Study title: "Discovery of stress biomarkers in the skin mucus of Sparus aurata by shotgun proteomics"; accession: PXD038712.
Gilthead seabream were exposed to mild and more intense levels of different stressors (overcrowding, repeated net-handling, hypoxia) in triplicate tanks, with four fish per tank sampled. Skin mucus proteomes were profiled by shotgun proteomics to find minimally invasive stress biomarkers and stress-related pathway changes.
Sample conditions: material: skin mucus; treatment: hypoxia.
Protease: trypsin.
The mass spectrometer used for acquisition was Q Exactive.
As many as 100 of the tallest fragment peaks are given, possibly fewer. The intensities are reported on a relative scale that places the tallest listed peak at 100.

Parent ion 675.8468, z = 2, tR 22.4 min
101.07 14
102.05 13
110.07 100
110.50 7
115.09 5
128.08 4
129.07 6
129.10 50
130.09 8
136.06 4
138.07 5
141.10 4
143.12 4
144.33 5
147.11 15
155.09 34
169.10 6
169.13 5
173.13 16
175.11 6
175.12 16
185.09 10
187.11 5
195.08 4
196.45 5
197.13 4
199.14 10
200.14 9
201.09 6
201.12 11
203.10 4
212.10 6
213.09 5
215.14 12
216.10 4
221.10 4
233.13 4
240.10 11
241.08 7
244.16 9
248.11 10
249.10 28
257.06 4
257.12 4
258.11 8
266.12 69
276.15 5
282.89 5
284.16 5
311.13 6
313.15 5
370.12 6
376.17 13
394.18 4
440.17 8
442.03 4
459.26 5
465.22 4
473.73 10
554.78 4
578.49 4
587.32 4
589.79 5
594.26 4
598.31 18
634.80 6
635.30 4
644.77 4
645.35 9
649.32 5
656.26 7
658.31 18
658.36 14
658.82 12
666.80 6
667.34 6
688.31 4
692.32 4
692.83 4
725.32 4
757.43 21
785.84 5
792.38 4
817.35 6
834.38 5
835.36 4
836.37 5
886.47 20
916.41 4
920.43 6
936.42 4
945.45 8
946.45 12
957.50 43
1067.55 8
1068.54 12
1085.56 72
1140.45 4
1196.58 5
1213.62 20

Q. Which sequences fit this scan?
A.
- HQQAEVAQNAVR (prob. 99%)

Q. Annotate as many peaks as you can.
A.
175.12,y1
459.26,y4
587.32,y5
658.36,y6
757.43,y7
886.47,y8
957.50,y9
1085.56,y10
1213.62,y11
266.12,b2
394.18,b3
465.22,b4
594.26,b5
1067.55,y10-H2O
1068.54,y10-NH3
1196.58,y11-NH3
598.31,y11-H2O^2
248.11,b2-H2O
249.10,b2-NH3
376.17,b3-H2O
201.09,internal AE
257.12,internal QQ
101.07,imm. Q
102.05,imm. E
110.07,imm. H

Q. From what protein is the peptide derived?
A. Junction plakoglobin a (JUP, A0A671TTF4), residues 453 to 464.

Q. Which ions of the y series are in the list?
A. y1, y4, y5, y6, y7, y8, y9, y10 and y11.

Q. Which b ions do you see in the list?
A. b2, b3, b4 and b5.